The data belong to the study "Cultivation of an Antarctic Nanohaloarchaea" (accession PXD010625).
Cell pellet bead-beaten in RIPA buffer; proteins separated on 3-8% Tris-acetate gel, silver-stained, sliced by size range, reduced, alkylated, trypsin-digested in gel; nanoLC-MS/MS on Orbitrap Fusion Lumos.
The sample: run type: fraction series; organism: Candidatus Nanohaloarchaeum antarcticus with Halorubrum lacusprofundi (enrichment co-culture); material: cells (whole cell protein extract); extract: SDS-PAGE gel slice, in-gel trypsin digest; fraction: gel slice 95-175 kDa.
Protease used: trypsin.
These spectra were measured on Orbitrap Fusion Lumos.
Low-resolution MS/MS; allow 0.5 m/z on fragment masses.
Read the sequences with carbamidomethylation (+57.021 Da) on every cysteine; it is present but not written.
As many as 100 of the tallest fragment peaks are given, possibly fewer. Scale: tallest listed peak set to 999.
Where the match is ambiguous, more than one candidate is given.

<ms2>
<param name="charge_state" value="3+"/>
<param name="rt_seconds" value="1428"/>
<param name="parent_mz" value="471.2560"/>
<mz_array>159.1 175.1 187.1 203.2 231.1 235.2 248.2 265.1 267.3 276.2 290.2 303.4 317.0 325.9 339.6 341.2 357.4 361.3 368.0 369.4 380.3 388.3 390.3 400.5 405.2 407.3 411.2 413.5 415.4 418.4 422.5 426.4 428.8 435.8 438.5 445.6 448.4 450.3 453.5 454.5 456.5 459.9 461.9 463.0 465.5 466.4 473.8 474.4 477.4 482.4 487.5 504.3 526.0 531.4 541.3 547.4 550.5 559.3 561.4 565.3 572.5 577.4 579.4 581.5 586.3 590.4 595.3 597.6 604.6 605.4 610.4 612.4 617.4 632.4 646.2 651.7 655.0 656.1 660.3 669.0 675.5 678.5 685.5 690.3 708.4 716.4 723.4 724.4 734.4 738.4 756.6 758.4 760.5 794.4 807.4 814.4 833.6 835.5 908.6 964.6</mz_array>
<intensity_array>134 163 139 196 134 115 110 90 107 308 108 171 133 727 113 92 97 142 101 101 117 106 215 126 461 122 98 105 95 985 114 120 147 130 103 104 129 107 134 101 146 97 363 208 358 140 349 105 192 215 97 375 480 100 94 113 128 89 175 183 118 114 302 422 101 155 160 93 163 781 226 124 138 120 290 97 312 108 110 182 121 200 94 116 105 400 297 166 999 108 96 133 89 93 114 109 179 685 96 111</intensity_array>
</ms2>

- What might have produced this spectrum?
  {"HKAEIVETVTER": "high"}

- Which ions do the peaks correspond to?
  y1 at 175.1, y3 at 405.2, y4 at 504.3, y5 at 605.4, y6 at 734.4, y6++ at 368.0, y7 at 833.6, y8++ at 473.8, b5 at 579.4, b5++ at 290.2, b6 at 678.5, b7 at 807.4, b8 at 908.6, y3-NH3 at 388.3, b2-H2O at 248.2, b5-H2O at 561.4, p-H2O+++ at 465.5

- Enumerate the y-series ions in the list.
  y1, y3, y4, y5, y6, y7 and y8.

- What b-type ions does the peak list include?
  b5, b6, b7 and b8.

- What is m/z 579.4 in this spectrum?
  m/z 579.4: b5, the first 5 residues (HKAEI), charge 1+.

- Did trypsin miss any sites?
  Missed cleavage count: 1; located after K2.